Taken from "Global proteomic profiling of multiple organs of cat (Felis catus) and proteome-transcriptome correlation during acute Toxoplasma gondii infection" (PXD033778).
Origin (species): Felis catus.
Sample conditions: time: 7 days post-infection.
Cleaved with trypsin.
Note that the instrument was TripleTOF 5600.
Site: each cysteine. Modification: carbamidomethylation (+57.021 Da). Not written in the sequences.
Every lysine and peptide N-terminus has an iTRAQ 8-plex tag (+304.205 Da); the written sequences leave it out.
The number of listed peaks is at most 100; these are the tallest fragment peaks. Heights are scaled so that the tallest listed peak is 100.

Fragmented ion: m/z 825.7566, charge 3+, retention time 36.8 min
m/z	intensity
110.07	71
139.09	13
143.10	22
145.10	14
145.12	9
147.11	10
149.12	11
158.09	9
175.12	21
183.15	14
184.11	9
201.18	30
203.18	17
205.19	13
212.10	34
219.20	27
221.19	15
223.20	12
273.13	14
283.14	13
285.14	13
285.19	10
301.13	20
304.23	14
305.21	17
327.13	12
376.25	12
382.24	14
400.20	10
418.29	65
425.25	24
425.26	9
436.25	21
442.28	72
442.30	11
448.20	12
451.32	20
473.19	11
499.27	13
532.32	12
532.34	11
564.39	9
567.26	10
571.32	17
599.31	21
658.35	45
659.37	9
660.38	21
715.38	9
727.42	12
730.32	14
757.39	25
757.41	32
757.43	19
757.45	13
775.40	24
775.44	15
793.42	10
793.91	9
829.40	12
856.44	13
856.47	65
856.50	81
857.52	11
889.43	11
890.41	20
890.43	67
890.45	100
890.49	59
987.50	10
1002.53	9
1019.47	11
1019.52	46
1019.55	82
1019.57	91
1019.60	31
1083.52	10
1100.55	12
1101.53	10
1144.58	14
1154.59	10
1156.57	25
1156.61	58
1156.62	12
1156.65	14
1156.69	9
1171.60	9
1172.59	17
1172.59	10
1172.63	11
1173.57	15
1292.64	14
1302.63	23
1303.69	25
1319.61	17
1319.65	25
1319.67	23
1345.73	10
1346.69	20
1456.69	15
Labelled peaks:
175.12: y1+ +R
442.28: y4+ +PLG
571.32: y5+ +E
658.35: y6+ +S
757.41: y7+ +V
856.50: y8+ +V
1019.55: y9+ +Y
1156.61: y10+ +H
1303.69: y11+ +F
793.42: y14++ +PNA
418.29: b1+ +L
532.34: b2+ +N
890.45: b5+ +QDD
987.50: b6+ +P
1101.53: b7+ +N
1172.59: b8+ +A
1319.65: b9+ +F
1456.69: b10+ +H
158.09: y1-NH3+
425.25: y4-NH3+
1002.53: y9-NH3+
1083.52: b7-H2O+
1154.59: b8-H2O+
1302.63: b9-NH3+
1144.58: a8+
283.14: internal PNA
327.13: internal DPN
110.07: immonium H
305.21: whole tag
Best hit: LNQDDPNAFHYVVSEPLGR [0.99]
Modifications: only the fixed ones
Calculated mass: 2474.2497 Da
Mass error: -0.7 ppm
Backbone bonds with an ion: 14 of 18
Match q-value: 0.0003
Protein match: Deoxyribonuclease (A0ABI7WSF3)
Position in protein: 77-95
Organism: Felis catus
Observed mass: 2474.248 Da